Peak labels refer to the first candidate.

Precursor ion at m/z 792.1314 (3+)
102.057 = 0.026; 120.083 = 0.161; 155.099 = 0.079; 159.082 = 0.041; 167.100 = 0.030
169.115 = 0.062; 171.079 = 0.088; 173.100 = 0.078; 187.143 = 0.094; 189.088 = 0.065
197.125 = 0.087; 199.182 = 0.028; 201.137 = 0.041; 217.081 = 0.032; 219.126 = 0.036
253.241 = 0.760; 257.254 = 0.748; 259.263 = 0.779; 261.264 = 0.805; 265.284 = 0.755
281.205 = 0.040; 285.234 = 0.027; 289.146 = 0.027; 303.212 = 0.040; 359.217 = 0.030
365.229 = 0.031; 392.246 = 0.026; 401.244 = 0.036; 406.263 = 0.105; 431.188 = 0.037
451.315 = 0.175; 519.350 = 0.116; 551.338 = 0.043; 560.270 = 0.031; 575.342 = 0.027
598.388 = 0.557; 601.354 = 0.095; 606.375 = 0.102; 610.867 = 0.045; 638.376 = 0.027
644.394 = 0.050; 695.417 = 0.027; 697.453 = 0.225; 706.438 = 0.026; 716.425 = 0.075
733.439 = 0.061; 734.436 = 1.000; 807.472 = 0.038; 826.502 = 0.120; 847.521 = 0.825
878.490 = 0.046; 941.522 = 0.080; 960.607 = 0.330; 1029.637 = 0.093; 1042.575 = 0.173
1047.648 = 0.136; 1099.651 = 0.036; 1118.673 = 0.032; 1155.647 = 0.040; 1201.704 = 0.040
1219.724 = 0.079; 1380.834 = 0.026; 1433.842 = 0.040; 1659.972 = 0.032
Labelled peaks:
m/z 734.436: b4
m/z 847.521: b5
m/z 598.388: y2
m/z 960.607: b6
m/z 697.453: y3
m/z 451.315: y1
m/z 1042.575: y6
m/z 120.083: Imm-F
m/z 1047.648: b7
m/z 826.502: y4
m/z 519.350: b2
m/z 406.263: b1
m/z 606.375: b3
m/z 1029.637: b7-18
m/z 941.522: y5
m/z 1219.724: b9
m/z 716.425: b4-18
m/z 189.088: int. TD-28
m/z 1155.647: y7
m/z 1433.842: b11
m/z 1201.704: b9-18
m/z 1118.673: b8
m/z 217.081: int. TD
m/z 706.438: a4
Call: (tmtpro)-TISQLLSATLTDEVFK(tmtpro) - 0.99
Formula: C95[13C]14H182N20[15N]4O33; Matched intensity: 46%; Cleavages seen: 15 of 15; Residues whose order the peaks leave open: none

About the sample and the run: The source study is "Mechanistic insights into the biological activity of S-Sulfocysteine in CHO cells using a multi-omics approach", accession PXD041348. The sample was sourced from Cricetulus griseus. Protease used: trypsin. The mass spectrometer used for acquisition was timsTOF Pro.